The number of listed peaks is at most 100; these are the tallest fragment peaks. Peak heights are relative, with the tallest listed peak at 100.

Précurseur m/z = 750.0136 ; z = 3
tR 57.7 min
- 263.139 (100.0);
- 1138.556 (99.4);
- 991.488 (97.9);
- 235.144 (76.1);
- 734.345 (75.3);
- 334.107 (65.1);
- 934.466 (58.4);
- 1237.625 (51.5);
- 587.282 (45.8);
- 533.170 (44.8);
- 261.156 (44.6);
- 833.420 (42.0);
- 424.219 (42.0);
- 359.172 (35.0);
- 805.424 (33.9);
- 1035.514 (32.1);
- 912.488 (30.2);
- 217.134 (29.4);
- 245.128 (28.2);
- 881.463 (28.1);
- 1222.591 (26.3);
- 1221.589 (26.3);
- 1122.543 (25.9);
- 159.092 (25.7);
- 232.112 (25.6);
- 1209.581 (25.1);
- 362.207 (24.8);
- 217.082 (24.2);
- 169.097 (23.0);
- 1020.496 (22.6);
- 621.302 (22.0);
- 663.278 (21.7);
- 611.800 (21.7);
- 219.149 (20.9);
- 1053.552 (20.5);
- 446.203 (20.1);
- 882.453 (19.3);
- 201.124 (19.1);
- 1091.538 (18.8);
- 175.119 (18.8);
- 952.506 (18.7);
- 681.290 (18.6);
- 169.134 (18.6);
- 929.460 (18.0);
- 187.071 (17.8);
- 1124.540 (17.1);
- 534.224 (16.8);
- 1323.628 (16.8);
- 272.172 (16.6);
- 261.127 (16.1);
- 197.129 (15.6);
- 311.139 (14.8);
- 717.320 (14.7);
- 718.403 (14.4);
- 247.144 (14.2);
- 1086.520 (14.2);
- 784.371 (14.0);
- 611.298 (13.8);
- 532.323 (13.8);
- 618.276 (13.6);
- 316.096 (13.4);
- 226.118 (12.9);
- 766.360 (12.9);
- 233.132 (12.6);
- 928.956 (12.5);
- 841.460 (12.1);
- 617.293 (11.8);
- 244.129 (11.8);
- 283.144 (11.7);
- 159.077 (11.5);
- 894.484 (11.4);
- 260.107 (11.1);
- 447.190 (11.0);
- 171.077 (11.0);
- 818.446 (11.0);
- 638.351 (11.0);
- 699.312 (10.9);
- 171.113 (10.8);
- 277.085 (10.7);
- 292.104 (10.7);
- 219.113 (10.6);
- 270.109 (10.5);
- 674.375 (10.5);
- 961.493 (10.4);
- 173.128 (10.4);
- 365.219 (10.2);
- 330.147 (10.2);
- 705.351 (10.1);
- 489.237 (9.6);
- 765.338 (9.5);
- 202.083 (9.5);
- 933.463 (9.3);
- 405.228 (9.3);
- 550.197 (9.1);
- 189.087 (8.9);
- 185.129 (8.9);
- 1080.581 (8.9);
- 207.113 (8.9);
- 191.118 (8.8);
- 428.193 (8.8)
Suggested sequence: GEM[Oxidation]LSFPFNSSTTVFYYNK - 99%
Chemical formula: C104H146N22O32S; Monoisotopic mass: 2247.0194 Da; Precursor mass error: -0.2 ppm; Explained intensity: 31%; Bond coverage: 15 of 18; Source protein: sn-glycerol-3-phosphate-binding periplasmic protein UgpB (ugpB, Q0K995); Stretches of unproven order: G1-E2, P7-F8, N18-K19
Fragment ions: a2 = 159.077; b2 = 187.071; y2-NH3 = 244.129; y2 = 261.156; b3-CH4SO = 270.109; b3-H2O = 316.096; b3 = 334.107; int(PFN) = 359.172; y3 = 424.219; int(PFNS) = 446.203; b4 = 447.190; b5 = 534.224; y4 = 587.282; b6-CH4SO = 617.293; b6-H2O = 663.278; b6 = 681.290; y5-NH3 = 717.320; y5 = 734.345; y13++ = 784.371; y6 = 833.420; y7 = 934.466; y8 = 1035.514; y9 = 1122.543; y10 = 1209.581; y11 = 1323.628
Another precursor seems to contribute: YVVFGEALTDMVR (2+, m/z 750.38): y1 = 175.119; b2 = 263.139; b3 = 362.207; y3 = 405.228; y5 = 621.302; y7 = 805.424; y9 = 991.488; y10 = 1138.556; y11 = 1237.625

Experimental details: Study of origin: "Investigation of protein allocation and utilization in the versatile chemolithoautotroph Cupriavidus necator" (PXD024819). The sample analysed here came from Cupriavidus necator H16. Recorded for this sample: strain: H16 (DSM 428); genome: GCA_000009285.2; material: whole cells; setting: chemostat steady state; medium: minimal medium, ammonium limitation (fructose carbon source); dilution rate: 0.20 per hour. The proteins were cleaved with trypsin. Mass spectrometer: Q Exactive HF. Fragmentation method: HCD.